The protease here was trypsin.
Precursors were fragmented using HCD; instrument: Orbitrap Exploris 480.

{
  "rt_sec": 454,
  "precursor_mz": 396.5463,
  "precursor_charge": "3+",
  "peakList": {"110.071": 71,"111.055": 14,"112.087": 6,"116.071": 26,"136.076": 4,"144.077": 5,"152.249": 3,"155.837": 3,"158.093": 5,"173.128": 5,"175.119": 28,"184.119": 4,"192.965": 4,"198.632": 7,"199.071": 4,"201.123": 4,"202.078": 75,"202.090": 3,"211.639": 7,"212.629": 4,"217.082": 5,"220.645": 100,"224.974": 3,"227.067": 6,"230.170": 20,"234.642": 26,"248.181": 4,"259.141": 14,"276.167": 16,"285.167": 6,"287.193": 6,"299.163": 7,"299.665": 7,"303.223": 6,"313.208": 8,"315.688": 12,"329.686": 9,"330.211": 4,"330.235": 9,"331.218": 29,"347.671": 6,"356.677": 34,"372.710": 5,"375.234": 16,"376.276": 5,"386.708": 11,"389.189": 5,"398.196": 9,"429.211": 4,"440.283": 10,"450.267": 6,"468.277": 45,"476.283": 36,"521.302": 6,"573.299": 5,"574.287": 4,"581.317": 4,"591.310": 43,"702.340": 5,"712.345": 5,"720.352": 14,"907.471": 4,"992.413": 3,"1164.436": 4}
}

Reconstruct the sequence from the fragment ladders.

For precursor m/z 396.5463 and charge 3+: neutral mass 1186.617 Da.

Reading from the C-terminal end, the y series starts at water plus a proton (19.018):
y1 175.119: +156.101 = R
y2 276.167: +101.048 = T
y3 375.234: +99.067 = V
y4 476.283: +101.049 = T
y5 591.310: +115.027 = D
y6 720.352: +129.042 = E
Difference between MH+ and the last y ion: 467.27 = a gap, perhaps H + T, after taking off the terminal +229.16

In the b series, reading runs from the N-terminus and begins at a proton (1.007):
b1 331.218: +330.211 = T with the terminal +229.16
b2 468.277: +137.059 = H
b4 712.345: +244.068 = a gap, perhaps D + E

The matched peptide is [TMT6plex]-THEDTVTR, calculated mass 1186.615 Da.

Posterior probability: 99%
Matched peaks: imm H (110.071), imm R-NH3 (112.087), y1-NH3 (158.093), internal TV-CO (173.128), y1 (175.119), internal DT-H2O (199.071), internal TV (201.123), internal DT (217.082), tag ion (230.170), b2²⁺ (234.642), y2-NH3 (259.141), y2 (276.167), b3²⁺ (299.163), a1 (303.223), b1 (331.218), b4-H2O²⁺ (347.671), b4²⁺ (356.677), y3 (375.234), b5-H2O²⁺ (398.196), y7²⁺ (429.211), a2 (440.283), b2-H2O (450.267), b2 (468.277), y4 (476.283), y5-H2O (573.299), y5-NH3 (574.287), y5 (591.310), y6-H2O (702.340), b4 (712.345), y6 (720.352)